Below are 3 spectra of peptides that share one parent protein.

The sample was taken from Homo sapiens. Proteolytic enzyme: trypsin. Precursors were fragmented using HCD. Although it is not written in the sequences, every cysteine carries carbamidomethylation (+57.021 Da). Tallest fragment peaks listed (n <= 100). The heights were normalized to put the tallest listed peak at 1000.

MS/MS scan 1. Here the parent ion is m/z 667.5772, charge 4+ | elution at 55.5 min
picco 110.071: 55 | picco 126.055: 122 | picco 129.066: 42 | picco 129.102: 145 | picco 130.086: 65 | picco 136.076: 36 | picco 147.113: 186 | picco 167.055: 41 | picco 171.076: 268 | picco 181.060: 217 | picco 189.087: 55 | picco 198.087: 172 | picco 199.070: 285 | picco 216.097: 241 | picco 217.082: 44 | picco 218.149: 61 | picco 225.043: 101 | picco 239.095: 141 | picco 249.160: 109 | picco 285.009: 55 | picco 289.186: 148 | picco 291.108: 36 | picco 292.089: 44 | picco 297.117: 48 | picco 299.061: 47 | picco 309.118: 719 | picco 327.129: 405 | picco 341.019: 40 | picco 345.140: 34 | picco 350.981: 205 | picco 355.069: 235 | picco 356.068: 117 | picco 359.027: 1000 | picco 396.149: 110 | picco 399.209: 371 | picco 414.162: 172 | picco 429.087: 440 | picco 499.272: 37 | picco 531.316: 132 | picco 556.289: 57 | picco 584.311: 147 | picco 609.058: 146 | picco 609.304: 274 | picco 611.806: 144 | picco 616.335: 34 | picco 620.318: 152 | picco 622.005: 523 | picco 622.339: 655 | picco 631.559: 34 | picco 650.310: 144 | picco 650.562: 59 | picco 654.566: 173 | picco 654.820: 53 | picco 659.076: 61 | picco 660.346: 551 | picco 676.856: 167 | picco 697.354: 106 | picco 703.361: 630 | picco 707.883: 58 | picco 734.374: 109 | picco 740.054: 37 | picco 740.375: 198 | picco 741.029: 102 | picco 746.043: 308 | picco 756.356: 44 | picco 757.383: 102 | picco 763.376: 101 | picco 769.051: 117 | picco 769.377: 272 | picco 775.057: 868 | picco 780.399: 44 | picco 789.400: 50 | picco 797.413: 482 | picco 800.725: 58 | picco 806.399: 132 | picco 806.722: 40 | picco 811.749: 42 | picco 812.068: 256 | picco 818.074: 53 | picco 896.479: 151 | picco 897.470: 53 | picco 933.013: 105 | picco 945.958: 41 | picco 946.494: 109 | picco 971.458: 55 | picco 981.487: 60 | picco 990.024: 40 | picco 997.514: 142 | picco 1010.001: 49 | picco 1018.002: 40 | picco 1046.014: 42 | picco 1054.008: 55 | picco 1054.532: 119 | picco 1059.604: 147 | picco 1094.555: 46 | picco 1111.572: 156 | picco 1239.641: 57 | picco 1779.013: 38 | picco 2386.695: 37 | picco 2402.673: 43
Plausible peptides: {"ESQSQEDLRNQLQNTVHELEAAK": "99%"}
Peak labels:
ion	m/z
immonium H	110.07
y1-H2O	129.10
y1-NH3	130.09
y1	147.11
a2	189.09
int SQ-H2O	198.09
b2-H2O	199.07
int SQ	216.10
b2	217.08
y2	218.15
y3	289.19
b3-H2O	327.13
b3	345.14
y7++	399.21
b4-H2O	414.16
y9++	499.27
y5	531.32
y10++	556.29
y15+++	584.31
y11-NH3++	611.81
y11++	620.32
y16+++	622.01
y16+++ isotope	622.34
y6	660.35
y12++	676.86
y18+++	703.36
y19+++	746.04
y20+++	775.06
y14-NH3++	789.40
y7	797.41
y8	896.48
y17++	990.02
y9	997.51
y18-NH3++	1046.01
y18++	1054.53
y10-NH3	1094.56
y10	1111.57
y11	1239.64

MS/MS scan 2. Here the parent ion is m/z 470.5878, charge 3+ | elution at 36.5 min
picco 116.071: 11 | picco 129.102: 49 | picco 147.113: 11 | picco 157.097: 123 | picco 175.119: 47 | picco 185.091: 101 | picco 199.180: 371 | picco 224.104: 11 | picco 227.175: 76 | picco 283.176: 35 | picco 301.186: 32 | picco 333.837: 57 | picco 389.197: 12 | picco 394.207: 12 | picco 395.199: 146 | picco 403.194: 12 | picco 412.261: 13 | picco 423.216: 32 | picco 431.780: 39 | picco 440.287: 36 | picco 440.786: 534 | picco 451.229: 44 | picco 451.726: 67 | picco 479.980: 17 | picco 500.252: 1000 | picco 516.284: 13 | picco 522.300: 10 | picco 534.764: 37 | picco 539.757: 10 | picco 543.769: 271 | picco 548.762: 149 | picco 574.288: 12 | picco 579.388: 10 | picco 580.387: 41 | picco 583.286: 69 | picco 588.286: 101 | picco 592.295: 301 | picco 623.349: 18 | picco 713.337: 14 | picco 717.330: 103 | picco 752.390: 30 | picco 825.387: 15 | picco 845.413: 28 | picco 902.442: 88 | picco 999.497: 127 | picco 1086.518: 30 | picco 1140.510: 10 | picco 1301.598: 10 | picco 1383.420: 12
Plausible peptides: {"IIPSPGKEHFER": "99%"}
Peak labels:
ion	m/z
int PS-CO	157.10
y1	175.12
int PS	185.09
a2	199.18
b2	227.18
int PGK	283.18
y10+++	395.20
y6++	423.22
y3	451.23
y7++	451.73
y8++	500.25
y9-H2O++	534.76
y9++	543.77
y10-H2O++	583.29
y4	588.29
y10++	592.30
y5	717.33
y7	902.44
y8	999.50

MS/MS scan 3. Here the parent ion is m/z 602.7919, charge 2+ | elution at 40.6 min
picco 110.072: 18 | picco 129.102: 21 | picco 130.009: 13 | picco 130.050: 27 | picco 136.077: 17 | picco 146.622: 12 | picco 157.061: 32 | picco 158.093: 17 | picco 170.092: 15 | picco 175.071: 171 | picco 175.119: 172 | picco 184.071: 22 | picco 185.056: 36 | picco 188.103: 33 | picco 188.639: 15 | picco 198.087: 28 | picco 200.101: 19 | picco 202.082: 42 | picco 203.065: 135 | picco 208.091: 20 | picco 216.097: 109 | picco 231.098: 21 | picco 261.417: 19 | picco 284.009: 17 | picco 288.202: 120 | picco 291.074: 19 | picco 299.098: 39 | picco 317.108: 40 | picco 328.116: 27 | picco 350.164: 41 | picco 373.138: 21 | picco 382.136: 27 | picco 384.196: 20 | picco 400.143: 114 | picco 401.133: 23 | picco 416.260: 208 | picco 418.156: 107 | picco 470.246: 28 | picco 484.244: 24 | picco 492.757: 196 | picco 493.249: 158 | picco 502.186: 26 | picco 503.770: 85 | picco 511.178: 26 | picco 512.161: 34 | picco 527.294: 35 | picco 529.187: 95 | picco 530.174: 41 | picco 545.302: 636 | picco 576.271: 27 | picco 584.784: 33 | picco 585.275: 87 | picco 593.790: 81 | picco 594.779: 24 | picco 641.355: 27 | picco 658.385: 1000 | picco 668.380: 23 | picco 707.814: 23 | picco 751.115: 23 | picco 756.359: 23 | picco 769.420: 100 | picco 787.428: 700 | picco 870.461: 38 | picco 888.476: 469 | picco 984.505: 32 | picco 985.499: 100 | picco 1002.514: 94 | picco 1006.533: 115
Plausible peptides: {"DSNTQ[Deamidated]IEQLR": "99%"}
Peak labels:
ion	m/z
y1-NH3	158.09
a2	175.07
y1	175.12
int SN-H2O	184.07
b2-H2O	185.06
int NT-CO	188.10
int NT-H2O	198.09
int SN	202.08
b2	203.07
int NT	216.10
int TQ[Deamidated]	231.10
y2	288.20
b3-H2O	299.10
b3	317.11
b4-H2O	400.14
b4-NH3	401.13
y3	416.26
b4	418.16
y8-H2O++	492.76
y8-NH3++	493.25
y4-H2O	527.29
b5-H2O	529.19
b5-NH3	530.17
y4	545.30
precursor-H2O++	593.79
y5-NH3	641.36
y5	658.39
y6-H2O	769.42
y6	787.43
y7-H2O	870.46
y7	888.48
y8-H2O	984.51
y8-NH3	985.50
y8	1002.51

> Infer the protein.
Coiled-coil domain-containing protein 158 (CCDC158, Q5M9N0).

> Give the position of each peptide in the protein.
IIPSPGKEHFER (67-78), ESQSQEDLRNQLQNTVHELEAAK (136-158), DSNTQIEQLR (167-176).

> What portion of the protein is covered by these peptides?
Coverage 4% (45/1113 residues).